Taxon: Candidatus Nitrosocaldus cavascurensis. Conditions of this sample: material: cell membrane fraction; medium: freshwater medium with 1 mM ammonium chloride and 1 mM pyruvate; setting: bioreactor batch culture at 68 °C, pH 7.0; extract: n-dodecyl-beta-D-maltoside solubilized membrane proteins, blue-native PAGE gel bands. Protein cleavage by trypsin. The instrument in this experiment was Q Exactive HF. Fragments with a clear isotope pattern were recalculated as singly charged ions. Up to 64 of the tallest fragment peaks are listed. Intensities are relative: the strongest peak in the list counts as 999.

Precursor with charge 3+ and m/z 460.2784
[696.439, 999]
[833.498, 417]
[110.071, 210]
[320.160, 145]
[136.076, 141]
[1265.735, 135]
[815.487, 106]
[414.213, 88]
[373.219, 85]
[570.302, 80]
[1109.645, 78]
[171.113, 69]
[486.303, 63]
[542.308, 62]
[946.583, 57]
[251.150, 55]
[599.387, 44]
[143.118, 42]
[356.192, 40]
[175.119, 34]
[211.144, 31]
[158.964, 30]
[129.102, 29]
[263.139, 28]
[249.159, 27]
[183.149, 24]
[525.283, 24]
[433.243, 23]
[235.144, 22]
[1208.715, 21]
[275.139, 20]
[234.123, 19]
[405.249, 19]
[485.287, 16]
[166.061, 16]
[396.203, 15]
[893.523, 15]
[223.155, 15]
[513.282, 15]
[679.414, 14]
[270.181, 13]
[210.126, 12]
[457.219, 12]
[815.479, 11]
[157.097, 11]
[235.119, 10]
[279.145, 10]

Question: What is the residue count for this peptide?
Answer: Peptide length = 12 residues.

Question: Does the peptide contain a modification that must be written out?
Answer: Modifications to report: none.

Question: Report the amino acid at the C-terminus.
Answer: The residue is arginine (R).

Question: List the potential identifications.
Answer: LGVYIHPIIPTR [firm]

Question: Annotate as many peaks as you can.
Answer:
mz,ion
110.07,imm(H)
129.10,internal GV-28
136.08,imm(Y)
143.12,a2
157.10,internal GV
171.11,b2
175.12,y1
183.15,internal PI-28
211.14,internal PI
223.16,internal IH-28
235.12,internal HP
235.14,y4-17(2+)
251.15,internal IH
263.14,internal VY
270.18,b3
320.16,internal GVY
356.19,y3-17
373.22,y3
405.25,a4
414.21,internal YIH
433.24,b4
486.30,y4
513.28,internal VYIH
599.39,y5
679.41,y6-17
696.44,y6
815.49,y7-18
833.50,y7
893.52,b8
946.58,y8
1109.65,y9
1208.72,y10
1265.74,y11

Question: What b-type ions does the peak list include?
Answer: b2, b3, b4 and b8.

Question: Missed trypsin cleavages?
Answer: The peptide contains none.